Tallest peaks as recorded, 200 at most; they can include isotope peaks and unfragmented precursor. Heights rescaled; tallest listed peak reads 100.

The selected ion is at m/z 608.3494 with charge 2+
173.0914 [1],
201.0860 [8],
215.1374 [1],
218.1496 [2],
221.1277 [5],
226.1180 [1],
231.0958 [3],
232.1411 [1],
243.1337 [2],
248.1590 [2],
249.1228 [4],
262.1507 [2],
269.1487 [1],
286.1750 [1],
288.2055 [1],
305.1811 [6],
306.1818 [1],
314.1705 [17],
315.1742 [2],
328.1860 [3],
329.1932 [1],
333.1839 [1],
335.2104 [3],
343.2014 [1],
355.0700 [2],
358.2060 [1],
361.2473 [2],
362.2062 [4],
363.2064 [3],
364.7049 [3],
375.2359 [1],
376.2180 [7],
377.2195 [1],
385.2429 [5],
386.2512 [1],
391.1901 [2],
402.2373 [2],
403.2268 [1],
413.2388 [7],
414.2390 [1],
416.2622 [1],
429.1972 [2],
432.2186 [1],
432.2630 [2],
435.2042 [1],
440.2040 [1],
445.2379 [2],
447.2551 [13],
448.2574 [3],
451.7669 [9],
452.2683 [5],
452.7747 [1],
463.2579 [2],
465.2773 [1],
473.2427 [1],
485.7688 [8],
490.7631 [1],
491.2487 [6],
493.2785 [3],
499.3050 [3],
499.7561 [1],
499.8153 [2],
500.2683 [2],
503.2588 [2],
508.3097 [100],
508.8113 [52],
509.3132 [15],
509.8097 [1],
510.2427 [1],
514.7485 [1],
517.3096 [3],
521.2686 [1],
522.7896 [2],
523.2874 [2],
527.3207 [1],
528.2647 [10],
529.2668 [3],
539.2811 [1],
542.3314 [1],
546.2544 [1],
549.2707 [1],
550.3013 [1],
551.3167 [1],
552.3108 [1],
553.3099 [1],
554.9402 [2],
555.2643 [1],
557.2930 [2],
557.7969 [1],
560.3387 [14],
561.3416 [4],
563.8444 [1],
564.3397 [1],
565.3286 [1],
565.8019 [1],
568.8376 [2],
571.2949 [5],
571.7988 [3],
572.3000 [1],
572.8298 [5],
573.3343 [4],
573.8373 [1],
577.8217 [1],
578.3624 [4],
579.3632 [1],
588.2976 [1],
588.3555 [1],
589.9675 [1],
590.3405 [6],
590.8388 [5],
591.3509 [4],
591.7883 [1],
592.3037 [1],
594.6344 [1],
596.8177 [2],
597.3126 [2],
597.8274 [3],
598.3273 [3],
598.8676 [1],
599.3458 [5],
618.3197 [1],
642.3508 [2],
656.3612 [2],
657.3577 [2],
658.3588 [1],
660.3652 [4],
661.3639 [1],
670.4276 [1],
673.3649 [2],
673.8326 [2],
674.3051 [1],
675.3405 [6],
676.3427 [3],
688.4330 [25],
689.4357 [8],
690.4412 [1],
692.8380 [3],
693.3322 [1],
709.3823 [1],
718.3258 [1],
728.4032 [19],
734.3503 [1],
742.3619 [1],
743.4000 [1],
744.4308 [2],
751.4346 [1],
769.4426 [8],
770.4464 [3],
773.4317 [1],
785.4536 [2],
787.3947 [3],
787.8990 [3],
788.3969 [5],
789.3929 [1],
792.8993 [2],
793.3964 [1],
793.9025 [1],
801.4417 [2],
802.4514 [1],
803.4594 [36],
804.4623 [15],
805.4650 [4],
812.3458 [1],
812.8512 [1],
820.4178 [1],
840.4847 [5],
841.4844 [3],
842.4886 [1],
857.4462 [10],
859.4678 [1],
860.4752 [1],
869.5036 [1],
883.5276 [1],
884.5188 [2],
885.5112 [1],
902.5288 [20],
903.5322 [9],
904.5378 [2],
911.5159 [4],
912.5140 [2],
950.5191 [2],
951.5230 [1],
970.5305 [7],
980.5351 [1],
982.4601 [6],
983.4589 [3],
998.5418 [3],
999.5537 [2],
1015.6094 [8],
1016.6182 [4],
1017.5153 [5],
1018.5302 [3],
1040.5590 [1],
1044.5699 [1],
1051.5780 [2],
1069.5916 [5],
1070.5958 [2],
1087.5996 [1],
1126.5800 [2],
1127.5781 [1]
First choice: AELVDKIAASAK (prob. 99%)
PTMs: none | Elemental formula: C53H94N14O18 | Mass error: -2.3 ppm | Cleavages seen: 11 of 11 | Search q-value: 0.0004 | Precursor neutral mass: 1214.684 Da
Peak labels:
y2+: 218.1496
y3+: 305.1811
y4+: 376.2180
y5+: 447.2551
y6+: 560.3387
y7+: 688.4330
y8+: 803.4594
y8++: 402.2373
y9+: 902.5288
y9++: 451.7669
y10+: 1015.6094
y10++: 508.3097
y11++: 572.8298
b2+: 201.0860
b3+: 314.1705
b4+: 413.2388
b5+: 528.2647
b6+: 656.3612
b7+: 769.4426
b8+: 840.4847
b9+: 911.5159
b10+: 998.5418
b11+: 1069.5916
y4-H2O+: 358.2060
y6-H2O+: 542.3314
y7-H2O+: 670.4276
y8-H2O+: 785.4536
y9-H2O+: 884.5188
y10-H2O++: 499.3050
b7-H2O+: 751.4346
b10-H2O+: 980.5351
b11-H2O+: 1051.5780
a2+: 173.0914
a3+: 286.1750
a4+: 385.2429
a5+: 500.2683
a9+: 883.5276
precursor-H2O++: 599.3458
int EL-CO: 215.1374
int EL: 243.1337
int LVD: 328.1860
y3+ isotope: 306.1818
b3+ isotope: 315.1742
y4+ isotope: 377.2195
b4+ isotope: 414.2390
y5+ isotope: 448.2574
y9++ isotope: 452.2683
y10++ isotope: 508.8113
y10++ 2nd isotope: 509.3132
b5+ isotope: 529.2668
y6+ isotope: 561.3416
y11++ isotope: 573.3343
y11++ 2nd isotope: 573.8373
y7+ isotope: 689.4357
y7+ 2nd isotope: 690.4412
b7+ isotope: 770.4464
y8+ isotope: 804.4623
y8+ 2nd isotope: 805.4650
b8+ isotope: 841.4844
b8+ 2nd isotope: 842.4886
y9+ isotope: 903.5322
y9+ 2nd isotope: 904.5378
b9+ isotope: 912.5140
b10+ isotope: 999.5537
y10+ isotope: 1016.6182
b11+ isotope: 1070.5958

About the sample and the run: The sample was digested using trypsin. Acquisition details: instrument LTQ Orbitrap Velos, fragmentation CID.